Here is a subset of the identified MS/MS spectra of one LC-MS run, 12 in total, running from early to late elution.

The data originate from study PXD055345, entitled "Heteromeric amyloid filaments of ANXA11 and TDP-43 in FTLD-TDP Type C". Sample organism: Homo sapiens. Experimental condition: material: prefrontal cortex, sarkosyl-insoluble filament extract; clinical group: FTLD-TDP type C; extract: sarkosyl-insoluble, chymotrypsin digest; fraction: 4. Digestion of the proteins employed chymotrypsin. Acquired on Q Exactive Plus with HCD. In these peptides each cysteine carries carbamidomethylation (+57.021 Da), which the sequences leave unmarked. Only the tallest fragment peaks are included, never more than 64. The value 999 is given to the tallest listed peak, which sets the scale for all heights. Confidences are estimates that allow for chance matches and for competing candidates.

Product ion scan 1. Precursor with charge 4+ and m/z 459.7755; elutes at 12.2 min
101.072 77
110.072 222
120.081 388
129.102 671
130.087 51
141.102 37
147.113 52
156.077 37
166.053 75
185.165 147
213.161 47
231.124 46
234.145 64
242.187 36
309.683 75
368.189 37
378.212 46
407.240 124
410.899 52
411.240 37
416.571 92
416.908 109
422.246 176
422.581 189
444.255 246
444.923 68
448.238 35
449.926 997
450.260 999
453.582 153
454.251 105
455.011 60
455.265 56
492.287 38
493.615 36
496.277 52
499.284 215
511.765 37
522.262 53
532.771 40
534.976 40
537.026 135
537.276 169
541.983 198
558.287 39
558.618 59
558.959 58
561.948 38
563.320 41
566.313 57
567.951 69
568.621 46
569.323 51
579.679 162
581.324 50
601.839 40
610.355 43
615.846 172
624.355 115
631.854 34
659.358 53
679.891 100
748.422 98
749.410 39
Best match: VLKHKVAQKREDAVSK
Match probability: 99%
Annotated peaks: y_1-18 129.102 | Imm-H 110.072 | y_13(3+) 499.284 | y_14(3+) 541.983 | y_11(2+) 615.846 | y_15(3+) 579.679 | a_2 185.165 | y_12(2+) 679.891 | y_13(2+) 748.422 | Imm-Q 101.072 | y_2 234.145 | y_10(2+) 566.313 | y_11(3+) 410.899 | y_1 147.113 | y_1-17 130.087 | b_2 213.161

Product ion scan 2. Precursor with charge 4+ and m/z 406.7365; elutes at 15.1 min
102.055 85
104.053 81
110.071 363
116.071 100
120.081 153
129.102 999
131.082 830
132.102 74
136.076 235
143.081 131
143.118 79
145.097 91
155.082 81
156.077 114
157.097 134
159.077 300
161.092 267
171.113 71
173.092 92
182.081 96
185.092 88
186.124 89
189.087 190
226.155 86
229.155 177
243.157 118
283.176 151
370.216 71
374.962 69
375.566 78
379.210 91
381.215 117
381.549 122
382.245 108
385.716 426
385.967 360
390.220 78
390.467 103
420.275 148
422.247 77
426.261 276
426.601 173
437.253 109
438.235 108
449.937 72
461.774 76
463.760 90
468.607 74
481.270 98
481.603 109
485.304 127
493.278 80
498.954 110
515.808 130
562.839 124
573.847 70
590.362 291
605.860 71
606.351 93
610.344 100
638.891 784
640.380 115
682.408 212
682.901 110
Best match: SATSPPKDKKRPTPL isolated at M+1
Match probability: 99%
Annotated peaks: a_2 131.082 | y_11(2+) 638.891 | b_2 159.077 | y_10(2+) 590.362 | y_11(3+) 426.261 | y_12(2+) 682.408 | y_2 229.155 | y_5-18(2+) 283.176 | y_7(2+) 420.275 | internal PPKD 438.235 | y_1 132.102

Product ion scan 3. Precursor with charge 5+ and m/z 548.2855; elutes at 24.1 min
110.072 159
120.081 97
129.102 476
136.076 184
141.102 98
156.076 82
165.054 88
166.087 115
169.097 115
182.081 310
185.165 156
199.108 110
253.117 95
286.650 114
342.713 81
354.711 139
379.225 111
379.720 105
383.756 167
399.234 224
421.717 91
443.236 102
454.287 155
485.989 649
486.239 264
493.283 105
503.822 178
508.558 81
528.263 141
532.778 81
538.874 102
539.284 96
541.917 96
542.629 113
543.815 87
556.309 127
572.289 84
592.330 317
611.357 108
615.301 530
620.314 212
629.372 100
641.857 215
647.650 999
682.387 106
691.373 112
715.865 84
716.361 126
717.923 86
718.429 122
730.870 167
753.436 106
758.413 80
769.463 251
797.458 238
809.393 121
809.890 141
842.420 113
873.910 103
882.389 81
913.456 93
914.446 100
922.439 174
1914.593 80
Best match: KRVASSPAPPEGPSHPREPSTPHRY
Match probability: 90%
Annotated peaks: y_17(3+) 647.650 | y_16(3+) 615.301 | y_1 182.081 | a_8 769.463 | b_8 797.458 | b_8(2+) 399.234 | y_10(2+) 620.314 | Imm-Y 136.076 | y_16(2+) 922.439 | Imm-H 110.072 | y_14(2+) isotope 809.890 | b_7-18(2+) 354.711 | y_14(2+) 809.393 | y_4(2+) 286.650 | b_6-18 611.357 | y_15(2+) 873.910 | b_6 629.372 | y_4 572.289

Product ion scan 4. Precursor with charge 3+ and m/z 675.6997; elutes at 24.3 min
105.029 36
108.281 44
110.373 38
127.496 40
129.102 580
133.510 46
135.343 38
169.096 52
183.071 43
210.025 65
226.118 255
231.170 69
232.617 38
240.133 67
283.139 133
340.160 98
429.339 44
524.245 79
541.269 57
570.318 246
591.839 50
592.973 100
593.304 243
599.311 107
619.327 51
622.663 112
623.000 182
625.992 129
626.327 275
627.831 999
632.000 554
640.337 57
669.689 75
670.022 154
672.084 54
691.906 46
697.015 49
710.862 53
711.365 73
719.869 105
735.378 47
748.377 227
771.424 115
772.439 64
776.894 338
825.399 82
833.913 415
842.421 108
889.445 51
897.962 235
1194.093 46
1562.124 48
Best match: KRITRPGNTDDPSGGNKVL
Match probability: 90%
Annotated peaks: b_11(2+) 627.831 | b_16(2+) 833.913 | b_15(2+) 776.894 | b_10(2+) 570.318 | b_17(2+) 897.962 | b_14(2+) 748.377 | precursor-17(3+) 670.022 | y_8 771.424 | b_13(2+) 719.869 | b_16-17(2+) 825.399 | precursor-18(3+) 669.689 | b_13-17(2+) 711.365 | y_2 231.170 | internal PSGGNK 541.269 | b_13-18(2+) 710.862 | b_17-17(2+) 889.445 | b_11-17(2+) 619.327

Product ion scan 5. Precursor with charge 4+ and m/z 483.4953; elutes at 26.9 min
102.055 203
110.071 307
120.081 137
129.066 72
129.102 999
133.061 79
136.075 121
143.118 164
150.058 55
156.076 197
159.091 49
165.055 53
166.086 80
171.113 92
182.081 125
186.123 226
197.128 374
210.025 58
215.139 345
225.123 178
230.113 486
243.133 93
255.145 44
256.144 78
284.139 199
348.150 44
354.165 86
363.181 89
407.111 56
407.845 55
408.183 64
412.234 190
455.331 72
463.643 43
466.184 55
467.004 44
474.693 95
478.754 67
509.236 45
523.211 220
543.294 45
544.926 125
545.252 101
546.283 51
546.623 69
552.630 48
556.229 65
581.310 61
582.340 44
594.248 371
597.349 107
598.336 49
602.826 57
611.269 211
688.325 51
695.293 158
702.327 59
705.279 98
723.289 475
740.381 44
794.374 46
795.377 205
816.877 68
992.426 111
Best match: LGKPWKPGDKEPCAHPN
Match probability: 90%
Annotated peaks: y_2 230.113 | Imm-H 110.071 | y_11(2+) 611.269 | Imm-E 102.055 | internal KPW 412.234 | a_2 143.118 | y_6 695.293 | y_14(3+) 544.926 | b_2 171.113 | y_1 133.061 | y_14(2+) 816.877 | y_11(3+) isotope 408.183 | y_11(3+) 407.845 | internal PCAH 466.184 | Imm-W 159.091 | b_5 582.340 | y_6(2+) 348.150

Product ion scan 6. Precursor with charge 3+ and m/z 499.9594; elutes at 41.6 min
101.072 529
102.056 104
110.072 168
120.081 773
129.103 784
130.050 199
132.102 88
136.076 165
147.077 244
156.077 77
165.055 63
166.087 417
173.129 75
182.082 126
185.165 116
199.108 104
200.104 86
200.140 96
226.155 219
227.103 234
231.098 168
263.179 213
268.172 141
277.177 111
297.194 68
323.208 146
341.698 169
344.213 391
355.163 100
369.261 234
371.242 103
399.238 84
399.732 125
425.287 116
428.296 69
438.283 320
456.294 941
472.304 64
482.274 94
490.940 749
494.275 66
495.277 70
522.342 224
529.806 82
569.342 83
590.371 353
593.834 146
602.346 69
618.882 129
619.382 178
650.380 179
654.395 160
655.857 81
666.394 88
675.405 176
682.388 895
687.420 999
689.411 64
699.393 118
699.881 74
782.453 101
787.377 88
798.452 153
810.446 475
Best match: RLVSPEQPPKAKF isolated at M+1
Match probability: 99%
Annotated peaks: y_6 687.420 | b_4 456.294 | b_6 682.388 | Imm-F 120.081 | Imm-Q 101.072 | b_7 810.446 | y_1 166.087 | y_6(2+) 344.213 | y_5 590.371 | b_4-18 438.283 | internal PE 227.103 | b_3 369.261 | internal PPKAK 522.342 | internal PK 226.155 | b_6(2+) 341.698 | a_6 654.395 | y_7-17 798.452 | internal PPK 323.208 | b_11-17(2+) 593.834 | b_5-18(2+) 268.172 | y_7-17(2+) 399.732 | internal PKAK 425.287 | b_5(2+) 277.177 | internal PE-28 199.108 | Imm-E 102.056 | a_7 782.453 | internal PEQ 355.163 | internal KA 200.140 | b_12(2+) 666.394 | b_11(2+) 602.346 | a_4 428.296 | internal PKA 297.194

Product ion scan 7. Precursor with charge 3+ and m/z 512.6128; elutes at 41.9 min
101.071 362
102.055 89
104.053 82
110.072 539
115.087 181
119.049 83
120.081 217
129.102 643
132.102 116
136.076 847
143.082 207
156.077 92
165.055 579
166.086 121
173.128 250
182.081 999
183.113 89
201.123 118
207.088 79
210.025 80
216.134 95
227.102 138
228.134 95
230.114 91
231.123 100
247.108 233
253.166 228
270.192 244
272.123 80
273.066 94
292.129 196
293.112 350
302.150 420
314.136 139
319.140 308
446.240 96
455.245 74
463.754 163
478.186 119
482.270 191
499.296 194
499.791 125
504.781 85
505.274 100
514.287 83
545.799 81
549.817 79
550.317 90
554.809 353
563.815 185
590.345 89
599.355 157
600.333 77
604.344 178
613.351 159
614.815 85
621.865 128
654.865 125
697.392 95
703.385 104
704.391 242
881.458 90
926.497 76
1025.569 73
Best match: LRPDSKTQVTVQY isolated at M+1
Match probability: 99%
Annotated peaks: y_1 182.081 | Imm-Y 136.076 | Imm-Q 101.071 | b_10-18(2+) 554.809 | y_2-17 293.112 | b_2 270.192 | b_2-17 253.166 | y_2-18 292.129 | b_4 482.270 | b_10(2+) 563.815 | b_11-18(2+) 604.344 | b_8(2+) 463.754 | b_11(2+) 613.351 | b_6 697.392 | b_9-17(2+) 504.781 | b_8 926.497 | b_8-17(2+) 455.245 | b_9 1025.569

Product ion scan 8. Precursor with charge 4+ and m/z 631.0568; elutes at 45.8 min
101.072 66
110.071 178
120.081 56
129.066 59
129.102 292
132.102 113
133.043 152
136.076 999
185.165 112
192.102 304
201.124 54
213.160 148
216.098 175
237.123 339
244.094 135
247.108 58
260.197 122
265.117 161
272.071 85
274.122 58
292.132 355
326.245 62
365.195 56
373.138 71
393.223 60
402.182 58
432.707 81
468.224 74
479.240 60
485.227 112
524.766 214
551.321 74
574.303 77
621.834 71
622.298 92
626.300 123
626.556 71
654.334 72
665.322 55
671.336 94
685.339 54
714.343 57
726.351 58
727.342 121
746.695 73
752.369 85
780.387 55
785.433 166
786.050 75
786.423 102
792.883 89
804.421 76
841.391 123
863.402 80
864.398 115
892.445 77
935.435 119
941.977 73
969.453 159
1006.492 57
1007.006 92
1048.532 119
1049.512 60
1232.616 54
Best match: YTNEEVAKNTHCSSLPHYQKL isolated at M+2
Match probability: 99%
Annotated peaks: Imm-Y 136.076 | internal YQ 292.132 | a_2 237.123 | Imm-H 110.071 | internal TN 216.098 | y_6 785.433 | b_2 265.117 | Imm-C(cam) 133.043 | internal NE 244.094 | precursor-17(4+) 626.300 | y_2 260.197 | y_12-17(2+) 727.342 | b_8 935.435 | y_1 132.102 | y_17(3+) 671.336 | y_13(2+) 792.883 | y_19(3+) 752.369 | y_15(2+) 892.445 | y_20(3+) 786.050 | b_8(2+) 468.224 | y_4 551.321 | y_16(2+) 941.977 | internal PHYQK 654.334 | internal NEE 373.138 | precursor-17(4+) isotope 626.556 | Imm-Q 101.072 | y_6(2+) 393.223 | b_2-18 247.108 | y_18(3+) 714.343 | y_17(2+) 1006.492 | y_11(2+) 685.339 | y_10 1232.616 | internal SL 201.124

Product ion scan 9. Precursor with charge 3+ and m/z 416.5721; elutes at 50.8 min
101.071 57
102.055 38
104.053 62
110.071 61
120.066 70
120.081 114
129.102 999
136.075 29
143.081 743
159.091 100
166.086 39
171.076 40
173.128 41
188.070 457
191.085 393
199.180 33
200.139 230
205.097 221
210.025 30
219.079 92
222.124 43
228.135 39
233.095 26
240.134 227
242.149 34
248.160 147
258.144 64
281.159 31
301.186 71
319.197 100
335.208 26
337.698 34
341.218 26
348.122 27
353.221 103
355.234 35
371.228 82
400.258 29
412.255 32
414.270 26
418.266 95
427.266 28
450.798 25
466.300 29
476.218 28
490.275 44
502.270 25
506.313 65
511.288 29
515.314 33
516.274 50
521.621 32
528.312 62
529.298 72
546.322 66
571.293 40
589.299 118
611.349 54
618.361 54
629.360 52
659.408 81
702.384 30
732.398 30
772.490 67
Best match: SMEKIIQVAKT
Match probability: 99%
Annotated peaks: a_2 191.085 | y_2 248.160 | b_5 589.299 | y_3 319.197 | y_4 418.266 | b_2 219.079 | internal EKI 371.228 | y_6 659.408 | y_5-17 529.298 | y_3-18 301.186 | y_1 120.066 | y_7 772.490 | y_5 546.322 | y_9-18(2+) 506.313 | y_5-18 528.312 | Imm-M 104.053 | Imm-Q 101.071 | b_5-18 571.293 | y_1-18 102.055 | internal IIQ 355.234 | y_9(2+) 515.314 | internal IQVA 412.255 | b_6 702.384 | y_4-18 400.258 | internal QVAK 427.266 | b_4 476.218 | b_3 348.122 | internal IQV 341.218 | y_8(2+) 450.798 | internal MEKI 502.270

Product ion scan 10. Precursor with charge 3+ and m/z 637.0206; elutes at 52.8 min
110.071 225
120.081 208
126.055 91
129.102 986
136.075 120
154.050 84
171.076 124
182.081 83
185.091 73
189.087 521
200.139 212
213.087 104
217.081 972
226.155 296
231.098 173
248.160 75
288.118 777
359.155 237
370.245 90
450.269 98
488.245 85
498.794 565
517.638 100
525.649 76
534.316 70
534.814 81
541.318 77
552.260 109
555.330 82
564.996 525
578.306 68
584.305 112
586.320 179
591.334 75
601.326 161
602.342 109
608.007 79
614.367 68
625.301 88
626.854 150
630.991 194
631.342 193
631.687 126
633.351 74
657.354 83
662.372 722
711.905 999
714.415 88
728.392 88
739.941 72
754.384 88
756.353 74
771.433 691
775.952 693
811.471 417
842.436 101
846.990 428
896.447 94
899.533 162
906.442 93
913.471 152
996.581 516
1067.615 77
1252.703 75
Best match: SEAAKVAANAPKGILRTPD
Match probability: 99%
Annotated peaks: y_14(2+) 711.905 | b_2 217.081 | b_3 288.118 | y_13(2+) 662.372 | y_15(2+) 775.952 | y_7 771.433 | y_9(2+) 498.794 | y_17(3+) 564.996 | a_2 189.087 | y_9 996.581 | y_17(2+) 846.990 | y_16(2+) 811.471 | internal PK 226.155 | b_4 359.155 | internal AK 200.139 | precursor-17(3+) 631.342 | b_6 586.320 | y_2 231.098 | y_8 899.533 | y_5 601.326 | b_10 913.471 | y_12(2+) 626.854 | y_5-17 584.305 | y_2-18 213.087 | b_9 842.436 | y_8(2+) 450.269 | b_10-17 896.447 | internal AAKV 370.245 | y_6 714.415 | b_8 728.392 | y_4 488.245 | b_7 657.354 | y_10(2+) isotope 534.814 | y_18(3+) 608.007 | y_10 1067.615 | y_16(3+) 541.318 | y_11(2+) 591.334 | y_12 1252.703 | y_10(2+) 534.316

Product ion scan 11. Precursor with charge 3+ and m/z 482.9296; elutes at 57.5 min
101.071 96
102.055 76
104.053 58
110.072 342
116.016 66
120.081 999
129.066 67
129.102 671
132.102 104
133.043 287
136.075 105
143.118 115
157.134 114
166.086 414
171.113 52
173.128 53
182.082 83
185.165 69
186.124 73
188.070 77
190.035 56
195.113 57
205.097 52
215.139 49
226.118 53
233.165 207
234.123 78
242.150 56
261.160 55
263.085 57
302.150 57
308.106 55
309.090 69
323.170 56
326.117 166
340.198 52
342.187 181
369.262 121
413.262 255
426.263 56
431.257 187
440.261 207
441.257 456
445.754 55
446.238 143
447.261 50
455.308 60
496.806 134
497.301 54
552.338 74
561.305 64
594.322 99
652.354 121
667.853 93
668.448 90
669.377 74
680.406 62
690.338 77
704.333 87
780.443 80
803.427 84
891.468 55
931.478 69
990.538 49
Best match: RANVPNKVIQCF isolated at M+1
Match probability: 99%
Annotated peaks: Imm-F 120.081 | b_4 441.257 | y_1 166.086 | Imm-C(cam) 133.043 | a_4 413.262 | b_8(2+) 440.261 | b_8-18(2+) 431.257 | b_3 342.187 | y_2 326.117 | b_9(2+) 496.806 | b_6 652.354 | Imm-Q 101.071 | b_7 780.443 | internal PNKVIQ 680.406 | y_2-18 308.106 | internal PNK 340.198

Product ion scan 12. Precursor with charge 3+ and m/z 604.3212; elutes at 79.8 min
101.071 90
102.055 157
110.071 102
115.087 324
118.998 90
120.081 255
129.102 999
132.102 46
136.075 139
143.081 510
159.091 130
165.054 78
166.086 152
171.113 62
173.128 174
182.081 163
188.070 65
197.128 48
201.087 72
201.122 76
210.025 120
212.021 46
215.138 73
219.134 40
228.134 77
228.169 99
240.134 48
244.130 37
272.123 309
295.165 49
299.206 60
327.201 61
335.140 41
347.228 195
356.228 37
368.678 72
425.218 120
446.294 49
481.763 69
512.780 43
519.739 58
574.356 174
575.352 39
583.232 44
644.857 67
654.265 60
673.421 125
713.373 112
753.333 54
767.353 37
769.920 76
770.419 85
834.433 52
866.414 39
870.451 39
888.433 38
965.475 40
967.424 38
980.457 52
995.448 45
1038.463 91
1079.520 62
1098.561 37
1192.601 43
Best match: AAELGMEHQAVVGAVKSL isolated at M+1
Match probability: 99%
Annotated peaks: b_2 143.081 | a_2 115.087 | b_3 272.123 | y_3 347.228 | y_6 574.356 | Imm-E 102.055 | y_7 673.421 | y_14(2+) 713.373 | Imm-H 110.071 | b_10 1038.463 | Imm-Q 101.071 | y_15(2+) isotope 770.419 | internal VGA 228.134 | y_2-18 201.122 | y_15(2+) 769.920 | y_4-17(2+) 215.138 | internal AVVG 327.201 | internal AVK 299.206 | b_10(2+) 519.739 | y_16(2+) 834.433 | y_4 446.294 | y_1 132.102 | y_2 219.134 | b_9 967.424 | internal GAVK 356.228 | a_3 244.130